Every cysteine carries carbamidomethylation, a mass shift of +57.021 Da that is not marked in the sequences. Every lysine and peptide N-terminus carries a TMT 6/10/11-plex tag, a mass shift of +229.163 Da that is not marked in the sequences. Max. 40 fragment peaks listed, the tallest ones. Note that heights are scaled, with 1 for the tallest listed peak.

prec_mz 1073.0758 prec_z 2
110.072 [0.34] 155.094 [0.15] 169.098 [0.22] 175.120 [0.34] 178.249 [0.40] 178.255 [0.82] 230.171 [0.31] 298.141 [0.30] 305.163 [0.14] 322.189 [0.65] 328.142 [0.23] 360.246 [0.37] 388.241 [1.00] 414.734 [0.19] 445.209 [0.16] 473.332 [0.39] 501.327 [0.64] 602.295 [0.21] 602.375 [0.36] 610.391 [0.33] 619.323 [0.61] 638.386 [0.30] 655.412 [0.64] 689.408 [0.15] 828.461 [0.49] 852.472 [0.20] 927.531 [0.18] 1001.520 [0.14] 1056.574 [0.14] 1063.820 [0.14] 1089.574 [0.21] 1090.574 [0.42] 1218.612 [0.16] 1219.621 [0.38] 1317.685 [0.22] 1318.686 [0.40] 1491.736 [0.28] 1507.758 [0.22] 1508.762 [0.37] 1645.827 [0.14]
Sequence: GTIHW(kyn)VEATQAVPAEFR
P(correct): 0.90
Modifications: oxidation to kynurenine on W5 | Calculated monoisotopic mass: 2144.1217 Da | Error: +7.1 ppm | Bonds covered: 9 of 16 | Precursor neutral mass: 2144.137 Da | Stretches of unproven order: G1-T2, A8-V12, P13-E15
Annotated peaks:
388.241  b2
322.189  y2
501.327  b3
619.323  y5
828.461  b5
473.332  a3
360.246  a2
1508.762  y13 13C
110.072  imm H
175.120  y1
610.391  a4
230.171  tag ion
298.141  PAE internal
638.386  b4
328.142  HW(kyn) internal
169.098  PA internal
1317.685  y12
1507.758  y13
602.295  y5-NH3
1089.574  y10
927.531  b6
445.209  PAEF internal
1218.612  y11
305.163  y2-NH3
1056.574  b7

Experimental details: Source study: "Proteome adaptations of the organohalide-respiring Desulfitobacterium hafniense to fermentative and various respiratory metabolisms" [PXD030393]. This one is from Desulfitobacterium hafniense DCB-2. Sample conditions: strain: DCB-2; material: cells; extract: OFF-Gel peptide fraction; fraction: 05. The proteins were cleaved with trypsin. Mass spectrometer Orbitrap Fusion Lumos, fragmentation HCD.